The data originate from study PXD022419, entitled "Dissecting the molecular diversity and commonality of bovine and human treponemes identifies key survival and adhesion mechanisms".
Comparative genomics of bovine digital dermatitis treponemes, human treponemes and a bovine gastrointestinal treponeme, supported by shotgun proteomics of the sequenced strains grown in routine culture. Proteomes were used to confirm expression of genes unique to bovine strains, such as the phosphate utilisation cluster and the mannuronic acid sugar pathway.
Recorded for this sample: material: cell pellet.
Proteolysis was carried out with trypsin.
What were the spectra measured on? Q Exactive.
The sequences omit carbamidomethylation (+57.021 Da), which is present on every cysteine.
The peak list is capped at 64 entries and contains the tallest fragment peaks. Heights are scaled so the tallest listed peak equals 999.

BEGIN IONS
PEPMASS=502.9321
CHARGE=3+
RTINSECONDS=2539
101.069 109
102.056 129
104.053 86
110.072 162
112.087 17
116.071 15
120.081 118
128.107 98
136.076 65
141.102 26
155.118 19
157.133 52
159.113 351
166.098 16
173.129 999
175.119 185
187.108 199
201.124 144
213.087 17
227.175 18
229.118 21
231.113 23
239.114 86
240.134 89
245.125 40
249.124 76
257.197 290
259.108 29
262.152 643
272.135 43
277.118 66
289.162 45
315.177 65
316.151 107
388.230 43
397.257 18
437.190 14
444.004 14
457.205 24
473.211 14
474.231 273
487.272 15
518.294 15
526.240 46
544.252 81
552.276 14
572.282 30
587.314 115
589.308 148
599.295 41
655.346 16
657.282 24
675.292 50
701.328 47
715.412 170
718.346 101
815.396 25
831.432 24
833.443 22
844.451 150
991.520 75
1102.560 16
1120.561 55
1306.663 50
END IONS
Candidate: TVSVEFEKIPDSR
Probability correct: 99%
Chemical formula: C66H107N17O23
Cleavages seen: 9 of 12
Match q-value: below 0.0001
From protein: Uncharacterized protein (TPHV1_30160, A0A0B7GZ68)
Residues: 721-733
Measured neutral mass: 1505.774 Da
Order not fixed by the main ion series: T1-V2, S3-V4, P10-D11
Peak labels: 175.119 y1+ +R, 262.152 y2+ +S, 474.231 y4+ +PD, 587.314 y5+ +I, 715.412 y6+ +K, 844.451 y7+ +E, 991.520 y8+ +F, 1120.561 y9+ +E, 1306.663 y11+ +SV, 201.124 b2+ +TV, 245.125 y2-NH3+, 457.205 y4-NH3+, 1102.560 y9-H2O+, 552.276 y9-NH3++, 173.129 a2+, 159.113 int VS-CO, 187.108 int VS, 213.087 int PD, 229.118 int VE, 249.124 int EF-CO, 259.108 int EF-H2O, 277.118 int EF, 316.151 int SVE, 518.294 int FEKI, 102.056 immonium E, 112.087 immonium R-NH3, 120.081 immonium F
Likely interfering peptide: HTFSAMLENSVNR (3+), giving 239.114 b2+, 289.162 y2+, 388.230 y3+, 473.211 b4+, 544.252 b5+, 589.308 y5+, 675.292 b6+, 718.346 y6+, 831.432 y7+